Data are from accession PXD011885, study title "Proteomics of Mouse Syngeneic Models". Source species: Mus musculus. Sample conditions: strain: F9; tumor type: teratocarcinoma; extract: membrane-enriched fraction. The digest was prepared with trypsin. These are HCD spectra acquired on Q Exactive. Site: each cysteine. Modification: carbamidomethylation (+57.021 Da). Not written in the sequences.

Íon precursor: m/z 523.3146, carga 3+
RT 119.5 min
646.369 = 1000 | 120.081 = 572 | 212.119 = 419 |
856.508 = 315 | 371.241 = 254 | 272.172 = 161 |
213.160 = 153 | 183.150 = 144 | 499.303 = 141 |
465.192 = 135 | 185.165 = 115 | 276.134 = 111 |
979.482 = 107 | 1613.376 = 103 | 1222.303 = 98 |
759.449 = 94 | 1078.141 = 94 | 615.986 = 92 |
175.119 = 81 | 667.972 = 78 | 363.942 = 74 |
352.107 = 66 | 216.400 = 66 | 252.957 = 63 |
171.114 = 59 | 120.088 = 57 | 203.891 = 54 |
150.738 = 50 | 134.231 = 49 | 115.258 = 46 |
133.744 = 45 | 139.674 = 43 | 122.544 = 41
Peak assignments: y1 = 175.119 | y2 = 272.172 | y3 = 371.241 | y4 = 499.303 | y5 = 646.369 | y6 = 759.449 | y7 = 856.508 | b2 = 213.160 | a2 = 185.165 | internal LG = 171.114 | internal FQ = 276.134 | imm(F) = 120.081
Best candidate: VLLGLSEPIFQVPR [secure]
Mods: none | Formula: C74H122N18O19 | Precursor mass error: +5.5 ppm | Share of listed intensity explained: 61% | Cleavages seen: 8 of 13 | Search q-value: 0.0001 | From protein: Mitofusin-1 (Mfn1, Q811U4) | Residues: 544-557 | Taxon: Mus musculus | Precursor neutral mass: 1566.922 Da